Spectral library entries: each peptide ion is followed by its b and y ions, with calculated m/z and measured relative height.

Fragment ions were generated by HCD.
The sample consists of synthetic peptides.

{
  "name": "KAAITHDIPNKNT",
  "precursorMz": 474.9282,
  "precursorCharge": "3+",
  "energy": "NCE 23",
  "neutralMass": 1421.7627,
  "mz_array": [120.066, 200.139, 234.108, 287.153, 311.687, 343.695, 362.203, 369.201, 384.261, 425.743, 474.269, 476.246, 485.308, 520.262, 531.291, 573.299, 576.804, 595.338, 612.323, 622.367, 647.841, 652.359, 686.383, 737.394, 801.410, 850.478, 1039.517, 1061.574],
  "intensity_array": [94, 30, 157, 172, 188, 18, 48, 825, 26, 979, 43, 40, 44, 41, 91, 999, 20, 365, 216, 25, 496, 112, 122, 135, 107, 127, 8, 14],
  "assignment": ["y1", "b2", "y2", "y5++", "b6++", "y6++", "y3", "b7++", "b4", "b8++", "b9++", "y4", "b5", "y9++", "b10++", "y5", "y10++", "b11++", "y11++", "b6", "y12++", "b12++", "y6", "b7", "y7", "b8", "y9", "b10"]
}

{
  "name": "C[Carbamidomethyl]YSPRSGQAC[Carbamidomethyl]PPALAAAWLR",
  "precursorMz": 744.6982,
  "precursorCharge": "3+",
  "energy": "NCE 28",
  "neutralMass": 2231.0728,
  "mz_array": [175.119, 324.101, 411.133, 468.703, 474.282, 484.787, 504.222, 533.314, 545.319, 584.237, 613.329, 616.357, 632.763, 681.290, 687.394, 712.877, 716.808, 773.350, 800.478, 844.388, 871.515, 911.481, 936.399, 954.997, 968.568, 1007.436, 1065.620, 1167.467, 1225.651],
  "intensity_array": [34, 58, 47, 53, 11, 86, 66, 999, 18, 83, 32, 97, 33, 28, 145, 14, 12, 17, 129, 34, 66, 56, 56, 134, 309, 169, 435, 419, 13],
  "assignment": ["y1", "b2", "b3", "b8++", "y3", "y9++", "b9++", "y10++", "y4", "b10++", "y11++", "y5", "b11++", "b12++", "y6", "y13++", "b13++", "b14++", "y7", "b16++", "y8", "y17++", "b8", "y18++", "y9", "b9", "y10", "b10", "y11"]
}

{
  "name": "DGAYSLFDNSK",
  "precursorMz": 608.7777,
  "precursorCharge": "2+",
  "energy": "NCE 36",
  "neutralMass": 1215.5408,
  "mz_array": [147.113, 173.056, 234.145, 244.093, 348.188, 407.156, 463.215, 494.188, 610.283, 723.367, 810.399, 973.463, 1044.500],
  "intensity_array": [63, 999, 159, 569, 330, 22, 330, 12, 445, 256, 479, 169, 17],
  "assignment": ["y1", "b2", "y2", "b3", "y3", "b4", "y4", "b5", "y5", "y6", "y7", "y8", "y9"]
}

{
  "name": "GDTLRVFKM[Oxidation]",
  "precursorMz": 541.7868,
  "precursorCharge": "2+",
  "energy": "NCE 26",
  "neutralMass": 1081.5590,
  "mz_array": [166.053, 173.056, 274.103, 294.148, 348.697, 387.187, 395.216, 405.239, 441.217, 455.763, 459.264, 513.276, 540.285, 543.289, 642.357, 696.386, 789.425, 809.470, 910.518, 917.520],
  "intensity_array": [999, 37, 58, 222, 8, 8, 8, 23, 104, 687, 62, 37, 51, 97, 139, 71, 413, 28, 34, 677],
  "assignment": ["y1", "b2", "b3", "y2", "y5++", "b4", "b7++", "y6++", "y3", "y7++", "b8++", "y8++", "y4", "b5", "b6", "y5", "b7", "y6", "y7", "b8"]
}

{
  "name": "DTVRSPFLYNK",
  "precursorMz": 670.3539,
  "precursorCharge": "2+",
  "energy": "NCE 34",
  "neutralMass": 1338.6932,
  "mz_array": [147.113, 217.082, 261.156, 328.672, 402.206, 424.219, 458.748, 472.251, 537.303, 559.283, 562.317, 612.840, 656.336, 781.424, 803.405, 868.456, 916.489, 1024.557, 1079.552, 1193.595],
  "intensity_array": [473, 59, 685, 43, 23, 312, 57, 152, 87, 110, 24, 129, 21, 52, 648, 49, 999, 22, 497, 204],
  "assignment": ["y1", "b2", "y2", "b6++", "b7++", "y3", "b8++", "b4", "y4", "b5", "y9++", "y10++", "b6", "y6", "b7", "y7", "b8", "y8", "b9", "b10"]
}

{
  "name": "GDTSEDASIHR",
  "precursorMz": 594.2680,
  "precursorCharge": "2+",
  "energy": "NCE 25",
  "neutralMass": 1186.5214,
  "mz_array": [173.056, 175.119, 274.103, 312.178, 425.262, 457.720, 490.178, 508.244, 512.294, 583.331, 605.205, 676.242, 698.358, 827.401, 914.433, 1013.417],
  "intensity_array": [85, 329, 229, 381, 170, 385, 100, 999, 382, 331, 100, 87, 820, 558, 508, 192],
  "assignment": ["b2", "y1", "b3", "y2", "y3", "y8++", "b5", "y9++", "y4", "y5", "b6", "b7", "y6", "y7", "y8", "b10"]
}

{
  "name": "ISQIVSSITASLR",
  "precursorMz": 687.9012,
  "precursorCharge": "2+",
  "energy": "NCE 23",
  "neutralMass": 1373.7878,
  "mz_array": [175.119, 201.123, 288.203, 329.182, 375.235, 417.738, 442.266, 446.272, 467.272, 523.814, 541.334, 547.320, 587.843, 628.366, 631.359, 660.404, 715.398, 747.436, 828.483, 834.468, 929.530, 933.536, 1000.567, 1046.620, 1087.599, 1174.679, 1261.711],
  "intensity_array": [43, 42, 44, 483, 151, 4, 515, 148, 12, 6, 431, 317, 317, 90, 132, 176, 36, 309, 44, 999, 31, 764, 18, 273, 7, 27, 24],
  "assignment": ["y1", "b2", "y2", "b3", "y3", "y8++", "b4", "y4", "y9++", "y10++", "b5", "y5", "y11++", "b6", "y12++", "y6", "b7", "y7", "b8", "y8", "b9", "y9", "b10", "y10", "b11", "y11", "y12"]
}

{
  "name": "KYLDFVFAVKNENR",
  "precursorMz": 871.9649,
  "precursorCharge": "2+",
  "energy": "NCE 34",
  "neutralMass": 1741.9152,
  "mz_array": [175.119, 289.162, 292.166, 405.250, 418.204, 489.262, 520.277, 532.247, 612.330, 660.342, 667.345, 669.844, 726.386, 759.411, 766.413, 807.917, 830.448, 913.482, 977.516, 984.519, 1076.585, 1083.587, 1223.653, 1338.680, 1451.764, 1614.828],
  "intensity_array": [123, 211, 106, 154, 36, 52, 163, 267, 112, 293, 97, 42, 130, 245, 135, 87, 486, 39, 999, 37, 446, 36, 427, 410, 276, 134],
  "assignment": ["y1", "y2", "b2", "b3", "y3", "y8++", "b4", "y4", "y10++", "y5", "b5", "y11++", "y12++", "y6", "b6", "y13++", "y7", "b7", "y8", "b8", "y9", "b9", "y10", "y11", "y12", "y13"]
}

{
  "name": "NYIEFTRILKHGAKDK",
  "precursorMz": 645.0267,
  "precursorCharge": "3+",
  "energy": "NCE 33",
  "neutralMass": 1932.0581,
  "mz_array": [147.113, 278.114, 328.180, 390.235, 391.198, 518.293, 633.886, 655.352, 707.420, 771.941, 828.483, 893.984, 910.015],
  "intensity_array": [201, 284, 142, 42, 137, 160, 81, 169, 232, 613, 999, 62, 84],
  "assignment": ["y1", "b2", "y6++", "y3", "b3", "y5", "y11++", "y6", "y12++", "y13++", "y14++", "b15++", "y15++"]
}